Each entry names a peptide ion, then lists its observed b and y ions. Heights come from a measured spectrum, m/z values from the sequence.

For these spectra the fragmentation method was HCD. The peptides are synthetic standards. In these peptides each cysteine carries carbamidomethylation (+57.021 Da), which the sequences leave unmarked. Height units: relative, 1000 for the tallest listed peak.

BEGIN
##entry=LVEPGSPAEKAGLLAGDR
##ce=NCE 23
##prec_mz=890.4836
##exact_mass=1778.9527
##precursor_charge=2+
Peak	m/e	I(rel)	label
1	175.119	51	y1
2	213.160	43	b2
3	342.202	33	b3
4	347.167	11	y3
5	418.204	9	y4
6	531.289	9	y5
7	583.309	52	b6
8	599.333	14	y12++
9	719.886	1000	y15++
10	772.431	55	y8
11	784.407	240	y16++
12	833.942	13	y17++
13	880.441	13	b9
14	900.526	40	y9
15	1197.659	83	y12
16	1438.765	49	y15
17	1605.848	30	b17
END

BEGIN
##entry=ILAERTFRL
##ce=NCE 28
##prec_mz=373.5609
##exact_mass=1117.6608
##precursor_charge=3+
Peak	m/e	I(rel)	label
1	132.102	7	y1
2	227.175	18	b2
3	288.203	3	y2
4	346.714	33	y5++
5	411.235	15	y6++
6	435.271	7	y3
7	446.754	1000	y7++
8	494.290	6	b8++
9	503.296	807	y8++
10	536.319	21	y4
11	892.500	1	y7
END

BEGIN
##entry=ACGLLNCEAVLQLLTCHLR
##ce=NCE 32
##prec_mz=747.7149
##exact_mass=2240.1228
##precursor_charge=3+
Peak	m/e	I(rel)	label
1	175.119	213	y1
2	232.075	626	b2
3	288.203	147	y2
4	289.096	1000	b3
5	293.150	20	y4++
6	343.674	46	y5++
7	400.216	74	y6++
8	402.181	308	b4
9	425.262	211	y3
10	456.758	61	y7++
11	515.265	103	b5
12	520.787	58	y8++
13	577.329	133	y9++
14	585.293	375	y4
15	626.863	40	y10++
16	629.308	52	b6
17	662.382	96	y11++
18	686.340	951	y5
19	726.903	87	y12++
20	789.338	24	b7
21	799.424	974	y6
22	806.919	244	y13++
23	863.940	405	y14++
24	912.508	876	y7
25	918.381	82	b8
26	920.482	345	y15++
27	977.024	58	y16++
28	989.418	118	b9
29	1005.535	306	y17++
30	1040.567	869	y8
31	1088.486	120	b10
32	1153.651	896	y9
33	1201.570	30	b11
34	1252.719	295	y10
35	1323.757	276	y11
36	1452.799	94	y12
37	1612.830	45	y13
38	1726.873	16	y14
END

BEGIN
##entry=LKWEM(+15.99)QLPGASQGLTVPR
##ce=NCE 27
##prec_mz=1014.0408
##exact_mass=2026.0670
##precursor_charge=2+
Peak	m/e	I(rel)	label
1	175.119	56	y1
2	242.186	50	b2
3	272.172	174	y2
4	371.240	53	y3
5	428.266	60	b3
6	472.288	42	y4
7	557.308	42	b4
8	642.393	34	y6
9	832.402	55	b6
10	857.484	102	y8
11	893.451	66	y16++
12	945.486	326	b7
13	957.499	81	y17++
14	985.543	53	y10
15	1082.595	1000	y11
16	1170.598	34	b10
17	1195.679	165	y12
18	1323.738	84	y13
19	1470.773	55	y14
20	1755.910	45	b16
END

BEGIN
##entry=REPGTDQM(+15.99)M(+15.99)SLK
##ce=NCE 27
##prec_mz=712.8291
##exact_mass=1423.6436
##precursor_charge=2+
Peak	m/e	I(rel)	label
1	147.113	514	y1
2	260.197	146	y2
3	286.151	767	b2
4	347.229	195	y3
5	494.264	93	y4
6	539.718	122	b9++
7	583.234	354	b10++
8	639.776	239	b11++
9	656.300	1000	b6
10	769.358	473	y6
11	784.358	189	b7
12	931.394	176	b8
13	1165.461	174	b10
14	1278.545	458	b11
END

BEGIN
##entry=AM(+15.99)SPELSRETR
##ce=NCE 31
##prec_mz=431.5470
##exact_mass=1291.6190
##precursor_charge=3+
Peak	m/e	I(rel)	label
1	175.119	53	y1
2	219.080	85	b2
3	276.167	125	y2
4	306.112	24	b3
5	324.675	9	y5++
6	381.217	63	y6++
7	405.209	8	y3
8	445.738	60	y7++
9	494.265	437	y8++
10	537.781	1000	y9++
11	611.298	96	y10++
END

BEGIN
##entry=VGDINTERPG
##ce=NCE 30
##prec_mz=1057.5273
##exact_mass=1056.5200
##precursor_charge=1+
Peak	m/e	I(rel)	label
1	173.092	31	y2
2	272.124	52	b3
3	329.193	222	y3
4	385.208	17	b4
5	458.236	35	y4
6	499.251	30	b5
7	559.283	26	y5
8	600.299	28	b6
9	673.326	38	y6
10	729.341	33	b7
11	786.410	1000	y7
12	885.442	315	b8
13	901.437	37	y8
END

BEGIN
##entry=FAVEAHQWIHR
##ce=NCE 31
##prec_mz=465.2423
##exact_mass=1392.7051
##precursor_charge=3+
Peak	m/e	I(rel)	label
1	175.119	264	y1
2	219.113	359	b2
3	312.178	224	y2
4	318.181	10	b3
5	370.204	8	y5++
6	425.262	184	y3
7	438.733	465	y6++
8	447.224	8	b4
9	474.252	387	y7++
10	538.773	387	y8++
11	588.307	1000	y9++
12	611.341	431	y4
13	623.826	712	y10++
14	739.400	450	y5
15	876.459	167	y6
16	947.496	143	y7
17	1076.538	66	y8
END

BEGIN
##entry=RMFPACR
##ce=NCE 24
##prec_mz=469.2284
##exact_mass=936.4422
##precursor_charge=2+
Peak	m/e	I(rel)	label
1	175.119	1000	y1
2	288.149	110	b2
3	391.178	126	y6++
4	435.217	423	b3
5	503.239	492	y4
6	603.307	716	b5
7	650.308	412	y5
8	763.338	670	b6
9	781.348	901	y6
END

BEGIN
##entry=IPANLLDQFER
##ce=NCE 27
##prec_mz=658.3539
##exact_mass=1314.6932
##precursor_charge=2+
Peak	m/e	I(rel)	label
1	175.119	61	y1
2	211.144	86	b2
3	282.181	43	b3
4	304.162	18	y2
5	396.224	141	b4
6	451.230	30	y3
7	460.745	3	y7++
8	509.308	97	b5
9	517.767	6	y8++
10	553.285	11	y9++
11	579.289	112	y4
12	601.812	1000	y10++
13	622.392	19	b6
14	694.315	198	y5
15	737.419	35	b7
16	807.400	267	y6
17	865.478	9	b8
18	920.484	94	y7
19	1034.526	141	y8
20	1105.564	195	y9
21	1141.589	12	b10
22	1202.616	74	y10
END

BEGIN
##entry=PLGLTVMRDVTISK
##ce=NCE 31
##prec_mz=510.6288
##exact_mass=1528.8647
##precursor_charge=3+
Peak	m/e	I(rel)	label
1	147.113	127	y1
2	211.144	156	b2
3	234.145	308	y2
4	268.166	68	b3
5	347.229	39	y3
6	381.250	10	b4
7	448.277	32	y4
8	482.297	6	b5
9	492.271	24	b9++
10	524.795	26	y9++
11	541.805	23	b10++
12	547.345	40	y5
13	575.318	132	y10++
14	592.329	48	b11++
15	631.860	71	y11++
16	648.871	10	b12++
17	660.371	1000	y12++
18	662.372	6	y6
19	716.913	605	y13++
20	949.514	28	y8
21	1048.582	11	y9
22	1149.630	27	y10
23	1183.650	31	b11
END

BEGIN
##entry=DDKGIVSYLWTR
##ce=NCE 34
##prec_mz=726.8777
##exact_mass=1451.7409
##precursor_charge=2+
Peak	m/e	I(rel)	label
1	175.119	177	y1
2	231.061	59	b2
3	276.167	89	y2
4	359.156	124	b3
5	416.178	564	b4
6	462.246	153	y3
7	529.262	268	b5
8	575.330	120	y4
9	611.851	296	y10++
10	628.330	82	b6
11	669.364	91	y11++
12	715.362	15	b7
13	738.393	181	y5
14	825.425	779	y6
15	878.425	8	b8
16	924.494	1000	y7
17	991.509	6	b9
18	1037.578	229	y8
19	1094.599	842	y9
20	1222.694	13	y10
END

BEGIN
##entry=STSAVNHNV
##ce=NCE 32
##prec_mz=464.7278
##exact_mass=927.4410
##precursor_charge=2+
Peak	m/e	I(rel)	label
1	118.086	33	y1
2	189.087	701	b2
3	232.129	112	y2
4	276.119	41	b3
5	291.653	29	y5++
6	327.172	16	y6++
7	347.156	56	b4
8	369.188	558	y3
9	370.688	13	y7++
10	406.188	44	b8++
11	421.212	18	y8++
12	483.231	534	y4
13	582.299	462	y5
14	653.337	389	y6
15	740.369	1000	y7
16	811.369	15	b8
17	841.416	23	y8
END